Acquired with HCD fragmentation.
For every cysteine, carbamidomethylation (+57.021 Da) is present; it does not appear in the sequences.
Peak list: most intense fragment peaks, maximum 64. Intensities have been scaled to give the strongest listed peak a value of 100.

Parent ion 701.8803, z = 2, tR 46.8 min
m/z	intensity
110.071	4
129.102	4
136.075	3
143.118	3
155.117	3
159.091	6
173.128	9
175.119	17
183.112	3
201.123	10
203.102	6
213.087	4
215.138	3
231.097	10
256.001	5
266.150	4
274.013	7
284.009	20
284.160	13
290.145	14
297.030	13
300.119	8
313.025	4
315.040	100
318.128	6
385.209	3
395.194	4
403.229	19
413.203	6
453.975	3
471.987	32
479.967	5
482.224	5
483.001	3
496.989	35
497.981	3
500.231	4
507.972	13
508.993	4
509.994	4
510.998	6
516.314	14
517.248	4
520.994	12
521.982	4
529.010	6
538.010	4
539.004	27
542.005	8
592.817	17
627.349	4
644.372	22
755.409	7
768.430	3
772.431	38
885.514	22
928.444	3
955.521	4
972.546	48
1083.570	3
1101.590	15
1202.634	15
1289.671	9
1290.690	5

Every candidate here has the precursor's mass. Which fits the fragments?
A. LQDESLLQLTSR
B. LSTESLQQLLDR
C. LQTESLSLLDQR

Option B, LSTESLQQLLDR.

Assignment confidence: near certain
Marked peaks: y_1 = 175.12, y_2 = 290.15, y_3 = 403.23, y_4 = 516.31, y_5 = 644.37, y_6 = 772.43, y_7 = 885.51, y_8 = 972.55, y_9 = 1101.59, y_10 = 1202.63, y_11 = 1289.67, b_2 = 201.12, y_5-NH3 = 627.35, y_6-NH3 = 755.41, y_8-NH3 = 955.52, y_9-H2O = 1083.57, y_10-H2O²⁺ = 592.82, b_2-H2O = 183.11, b_3-H2O = 284.16, b_4-H2O = 413.20, b_5-H2O = 500.23, a_2 = 173.13, int TE-CO = 203.10, int TE-H2O = 213.09, int TE = 231.10, int STE-H2O = 300.12, int STE = 318.13